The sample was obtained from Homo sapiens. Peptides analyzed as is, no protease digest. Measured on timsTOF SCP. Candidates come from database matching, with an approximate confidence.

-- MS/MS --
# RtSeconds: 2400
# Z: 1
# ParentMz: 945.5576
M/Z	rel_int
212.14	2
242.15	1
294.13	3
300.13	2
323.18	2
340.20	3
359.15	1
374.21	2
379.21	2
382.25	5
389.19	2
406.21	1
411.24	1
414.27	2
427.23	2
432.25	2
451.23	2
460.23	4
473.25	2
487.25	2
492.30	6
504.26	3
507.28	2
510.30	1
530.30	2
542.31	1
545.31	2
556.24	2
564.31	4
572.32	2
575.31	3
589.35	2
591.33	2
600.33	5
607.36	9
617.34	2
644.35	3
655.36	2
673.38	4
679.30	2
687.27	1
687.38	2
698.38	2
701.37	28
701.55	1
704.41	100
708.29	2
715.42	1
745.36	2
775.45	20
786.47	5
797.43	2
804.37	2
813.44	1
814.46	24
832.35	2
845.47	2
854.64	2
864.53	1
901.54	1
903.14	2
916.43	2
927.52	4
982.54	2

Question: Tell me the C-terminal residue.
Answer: L/I (leucine or isoleucine).

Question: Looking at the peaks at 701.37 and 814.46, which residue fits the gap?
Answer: The gap is 113.09, which matches leucine or isoleucine (L/I), residue mass 113.08.

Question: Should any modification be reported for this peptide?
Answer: No modifications to list.

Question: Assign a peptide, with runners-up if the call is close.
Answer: GLAPPQHLI
Match confidence: near certain
Other possibilities: -

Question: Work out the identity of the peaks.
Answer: [(382.25, "y3"), (510.30, "y4"), (607.36, "y5"), (704.41, "y6"), (775.45, "y7"), (242.15, "b3"), (564.31, "b6"), (701.37, "b7"), (814.46, "b8"), (492.30, "y4-H2O"), (687.38, "y6-NH3"), (797.43, "b8-NH3"), (673.38, "a7"), (786.47, "a8"), (379.21, "int. QHL"), (460.23, "int. PPQH")]

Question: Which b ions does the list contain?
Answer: b3, b6, b7 and b8.

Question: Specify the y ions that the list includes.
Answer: y3, y4, y5, y6 and y7.

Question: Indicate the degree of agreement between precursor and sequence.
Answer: The error is +6.3 ppm relative to the theoretical m/z of 945.5516.

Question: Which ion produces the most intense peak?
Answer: m/z 704.41 corresponds to y6, i.e. the last 6 residues (PPQHLI), charge 1+.